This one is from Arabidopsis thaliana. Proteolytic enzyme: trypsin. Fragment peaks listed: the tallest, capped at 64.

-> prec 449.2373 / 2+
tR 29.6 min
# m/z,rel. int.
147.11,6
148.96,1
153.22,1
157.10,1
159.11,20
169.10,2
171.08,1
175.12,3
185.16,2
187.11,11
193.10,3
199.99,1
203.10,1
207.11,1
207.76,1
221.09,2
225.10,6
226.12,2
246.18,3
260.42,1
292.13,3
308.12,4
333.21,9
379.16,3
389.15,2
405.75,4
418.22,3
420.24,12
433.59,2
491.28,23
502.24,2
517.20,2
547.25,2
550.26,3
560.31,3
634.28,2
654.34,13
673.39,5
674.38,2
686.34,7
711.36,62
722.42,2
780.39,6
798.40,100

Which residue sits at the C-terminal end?
The residue is lysine (K).

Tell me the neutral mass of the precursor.
The expression (m/z − 1.00728) × 2 evaluates to 896.460 Da.

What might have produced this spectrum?
VSGYASSVK (prob. 99%)

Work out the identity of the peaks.
147.11 [y1] | 246.18 [y2] | 333.21 [y3] | 420.24 [y4] | 491.28 [y5] | 654.34 [y6] | 711.36 [y7] | 798.40 [y8] | 187.11 [b2] | 780.39 [y8-H2O] | 169.10 [b2-H2O] | 226.12 [b3-H2O] | 547.25 [b6-H2O] | 634.28 [b7-H2O] | 159.11 [a2] | 193.10 [internal GY-CO] | 221.09 [internal GY] | 292.13 [internal GYA] | 308.12 [internal SGY] | 379.16 [internal SGYA]

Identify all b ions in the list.
b2.

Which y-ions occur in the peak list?
y1, y2, y3, y4, y5, y6, y7 and y8.

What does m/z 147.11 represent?
The peak at m/z 147.11 is y1: the last residue (K), charge 1+.

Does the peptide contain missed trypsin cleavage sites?
Missed cleavages: none.